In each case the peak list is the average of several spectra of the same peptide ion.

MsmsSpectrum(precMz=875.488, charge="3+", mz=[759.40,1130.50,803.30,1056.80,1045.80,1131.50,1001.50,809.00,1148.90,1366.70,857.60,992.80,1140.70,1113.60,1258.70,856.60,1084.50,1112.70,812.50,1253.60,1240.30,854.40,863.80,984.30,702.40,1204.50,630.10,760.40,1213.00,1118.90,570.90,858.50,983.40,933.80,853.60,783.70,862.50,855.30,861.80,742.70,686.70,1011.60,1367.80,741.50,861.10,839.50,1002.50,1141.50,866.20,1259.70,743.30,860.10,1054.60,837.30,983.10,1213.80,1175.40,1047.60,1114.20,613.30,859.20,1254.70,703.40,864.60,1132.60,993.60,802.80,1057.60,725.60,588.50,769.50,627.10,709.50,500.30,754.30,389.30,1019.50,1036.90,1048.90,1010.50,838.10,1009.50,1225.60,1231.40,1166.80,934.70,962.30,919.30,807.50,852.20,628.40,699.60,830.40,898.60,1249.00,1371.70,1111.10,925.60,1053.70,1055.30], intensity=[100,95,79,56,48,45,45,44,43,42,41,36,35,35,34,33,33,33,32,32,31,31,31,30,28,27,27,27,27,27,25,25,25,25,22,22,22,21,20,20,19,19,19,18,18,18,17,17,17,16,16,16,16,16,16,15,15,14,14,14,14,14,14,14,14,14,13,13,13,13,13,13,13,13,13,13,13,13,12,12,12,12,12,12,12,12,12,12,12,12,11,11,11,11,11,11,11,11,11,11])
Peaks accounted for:
389.30,y3 +LEK
588.50,y5 +AQ
702.40,y6 +N
759.40,y7 +G
1001.50,y9 +EI
1130.50,y10 +E
1258.70,y11 +K
630.10,y11(2+)
1371.70,y12 +L
686.70,y12(2+)
807.50,y14(2+) +EI
863.80,y15(2+) +I
992.80,y17(2+) +QE
1056.80,y18(2+) +K
1113.60,y19(2+) +L
1148.90,y20(2+) +A
1213.00,y21(2+) +Q
809.00,y21(3+)
769.50,b7
898.60,b8 +E
1011.60,b9 +I
1140.70,b10 +E
1253.60,b11 +I
1366.70,b12 +L
812.50,b14(2+) +KE
933.80,b16(2+) +EI
962.30,b17(2+) +G
1054.60,b19(2+) +NA
1118.90,b20(2+) +Q
1175.40,b21(2+) +L
500.30,y4-NH3
1045.80,b19-H2O(2+)
703.40,y6 isotope
760.40,y7 isotope
1002.50,y9 isotope
1131.50,y10 isotope
1141.50,b10 isotope
1254.70,b11 isotope
1259.70,y11 isotope
1367.80,b12 isotope
Hits:
  TVQALKQEIEILKEEIGNAQLEK, firm, 99%
Modifications: none
Chemical formula: C115H198N30O39
Calculated mass: 2623.4432 Da
Cleavages seen: 19 of 22

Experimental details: The sample originates from Rattus norvegicus. Ion dissociation was performed by CID. Fragment tolerance: 0.5 m/z.